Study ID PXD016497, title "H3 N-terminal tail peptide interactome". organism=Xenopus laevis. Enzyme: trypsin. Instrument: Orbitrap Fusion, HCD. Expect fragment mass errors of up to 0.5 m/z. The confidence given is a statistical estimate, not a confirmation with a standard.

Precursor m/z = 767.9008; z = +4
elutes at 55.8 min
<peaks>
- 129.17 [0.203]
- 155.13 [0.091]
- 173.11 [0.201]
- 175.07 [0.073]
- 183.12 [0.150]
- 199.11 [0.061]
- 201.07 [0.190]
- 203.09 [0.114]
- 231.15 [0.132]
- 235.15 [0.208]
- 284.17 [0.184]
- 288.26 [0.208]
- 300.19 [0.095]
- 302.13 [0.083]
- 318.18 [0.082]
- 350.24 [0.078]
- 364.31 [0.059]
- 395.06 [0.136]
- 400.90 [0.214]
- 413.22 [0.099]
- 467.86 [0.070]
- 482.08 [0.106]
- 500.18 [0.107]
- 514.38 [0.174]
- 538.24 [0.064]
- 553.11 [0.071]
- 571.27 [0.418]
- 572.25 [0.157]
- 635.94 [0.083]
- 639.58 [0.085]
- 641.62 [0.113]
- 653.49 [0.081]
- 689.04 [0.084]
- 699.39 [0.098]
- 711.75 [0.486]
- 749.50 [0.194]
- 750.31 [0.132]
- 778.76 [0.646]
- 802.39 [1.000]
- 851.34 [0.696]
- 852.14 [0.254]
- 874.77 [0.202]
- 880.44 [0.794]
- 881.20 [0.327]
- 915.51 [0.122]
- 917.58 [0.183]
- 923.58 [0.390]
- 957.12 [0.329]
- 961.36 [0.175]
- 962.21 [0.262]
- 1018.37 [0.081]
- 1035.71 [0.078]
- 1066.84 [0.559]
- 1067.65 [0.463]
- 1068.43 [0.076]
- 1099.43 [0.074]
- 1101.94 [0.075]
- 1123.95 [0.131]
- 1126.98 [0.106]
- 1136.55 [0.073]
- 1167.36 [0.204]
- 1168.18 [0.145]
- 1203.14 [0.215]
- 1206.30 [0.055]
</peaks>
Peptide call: EATESFASNPIHYRPVAVALDTKGPEIR
Certainty: 0.99
PTMs: none
Molecular formula: C136H214N38O43
Calculated monoisotopic mass: 3067.5727 Da
Precursor error: +0.5 ppm
Matched intensity: 68%
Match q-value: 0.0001
Peak labels:
- 802.39: b14^2 or y22^3
- 880.44: y24^3
- 851.34: b15^2 or y23^3
- 778.76: y21^3
- 1066.84: y19^2
- 711.75: y19^3
- 571.27: y5
- 923.58: y25^3
- 957.12: y26^3
- 1203.14: y22^2
- 400.90: y7^2
- 288.26: y2
- 1167.36: y21^2
- 173.11: a2
- 749.50: y20^3
- 201.07: b2
- 284.17: b3-18
- 961.36: y17^2
- 514.38: y4
- 572.25: y5 isotope
- 183.12: b2-18
- 1123.95: y20^2
- 915.51: y8
- 641.62: y17^3
- 500.18: b5-18
- 413.22: b4-18
- 699.39: y6
- 302.13: b3
- 1018.37: y18^2
- 350.24: y6^2
- 1099.43: y10
- 175.07: y1
- 553.11: y5-18